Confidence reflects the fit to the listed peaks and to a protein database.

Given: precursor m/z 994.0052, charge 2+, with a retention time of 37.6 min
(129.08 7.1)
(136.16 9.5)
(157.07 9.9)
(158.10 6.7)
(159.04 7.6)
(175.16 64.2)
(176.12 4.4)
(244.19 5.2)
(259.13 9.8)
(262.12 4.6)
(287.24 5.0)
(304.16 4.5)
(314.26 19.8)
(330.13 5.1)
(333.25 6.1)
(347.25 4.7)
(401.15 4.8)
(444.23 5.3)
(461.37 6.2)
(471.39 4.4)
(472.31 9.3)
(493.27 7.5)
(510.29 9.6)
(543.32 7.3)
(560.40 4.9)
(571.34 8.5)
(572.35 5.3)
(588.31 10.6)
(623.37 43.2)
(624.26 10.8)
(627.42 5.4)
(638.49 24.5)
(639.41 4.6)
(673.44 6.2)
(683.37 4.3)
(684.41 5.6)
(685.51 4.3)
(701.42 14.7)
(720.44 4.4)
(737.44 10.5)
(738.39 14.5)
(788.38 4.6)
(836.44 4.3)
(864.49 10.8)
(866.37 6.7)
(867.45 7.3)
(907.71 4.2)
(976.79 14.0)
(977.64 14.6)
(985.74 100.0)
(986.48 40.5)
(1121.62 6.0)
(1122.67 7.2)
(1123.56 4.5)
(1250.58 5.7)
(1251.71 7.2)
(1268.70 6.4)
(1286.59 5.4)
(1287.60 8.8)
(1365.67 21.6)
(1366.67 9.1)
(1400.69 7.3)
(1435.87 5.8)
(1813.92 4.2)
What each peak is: none
Peptide matches: no confident match
Precursor neutral mass: 1985.996 Da

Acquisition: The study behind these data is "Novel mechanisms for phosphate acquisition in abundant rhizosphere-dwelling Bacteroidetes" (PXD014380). Species of origin: Flavobacterium sp. 316. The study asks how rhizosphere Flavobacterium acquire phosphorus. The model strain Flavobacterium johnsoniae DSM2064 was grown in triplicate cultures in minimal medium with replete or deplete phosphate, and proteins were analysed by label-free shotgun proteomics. Enzymatic digestion was performed using trypsin. Instrument of acquisition: Orbitrap Fusion ETD. Fragment masses are of low resolution, good to about 0.5 m/z.